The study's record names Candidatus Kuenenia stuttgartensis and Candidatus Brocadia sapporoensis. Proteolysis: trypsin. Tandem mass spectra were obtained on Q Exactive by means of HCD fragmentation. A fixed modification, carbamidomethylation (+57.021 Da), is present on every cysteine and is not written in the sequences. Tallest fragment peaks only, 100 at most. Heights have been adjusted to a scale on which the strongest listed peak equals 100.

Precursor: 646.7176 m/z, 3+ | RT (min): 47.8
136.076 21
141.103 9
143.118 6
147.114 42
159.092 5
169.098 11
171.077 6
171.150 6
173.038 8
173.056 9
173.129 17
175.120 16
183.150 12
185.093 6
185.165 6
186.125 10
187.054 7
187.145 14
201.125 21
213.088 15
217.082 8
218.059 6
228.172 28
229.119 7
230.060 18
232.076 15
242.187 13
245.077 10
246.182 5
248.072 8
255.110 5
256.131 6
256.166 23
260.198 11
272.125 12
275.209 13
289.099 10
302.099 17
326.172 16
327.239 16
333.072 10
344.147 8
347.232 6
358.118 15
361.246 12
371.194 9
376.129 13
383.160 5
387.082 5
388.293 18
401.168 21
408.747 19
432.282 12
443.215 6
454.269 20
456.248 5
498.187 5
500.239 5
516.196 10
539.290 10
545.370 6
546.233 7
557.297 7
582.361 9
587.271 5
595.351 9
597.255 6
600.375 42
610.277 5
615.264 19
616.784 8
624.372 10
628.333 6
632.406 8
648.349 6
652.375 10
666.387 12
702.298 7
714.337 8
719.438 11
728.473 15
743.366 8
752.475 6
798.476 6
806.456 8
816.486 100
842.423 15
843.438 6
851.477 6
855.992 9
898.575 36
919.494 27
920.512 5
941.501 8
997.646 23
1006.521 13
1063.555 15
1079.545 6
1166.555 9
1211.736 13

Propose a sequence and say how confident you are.
VKVGDEVDVVGIKPDIKK
Reliability: 99%

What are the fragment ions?
147.114 y1 | 275.209 y2 | 388.293 y3 | 600.375 y5 | 728.473 y6 | 898.575 y8 | 997.646 y9 | 1211.736 y11 | 806.456 y15^2+ | 855.992 y16^2+ | 228.172 b2 | 327.239 b3 | 628.333 b6 | 842.423 b8 | 941.501 b9 | 582.361 y5-18 | 256.166 internal VVG | 272.125 internal VGD | 302.099 internal GDE | 326.172 internal PDI | 344.147 internal DEV | 371.194 internal DVVG | 401.168 internal VGDE | 443.215 internal EVDV | 454.269 internal IKPD

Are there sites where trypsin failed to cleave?
2, located after K2 and K17.

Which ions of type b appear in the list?
b2, b3, b6, b8 and b9.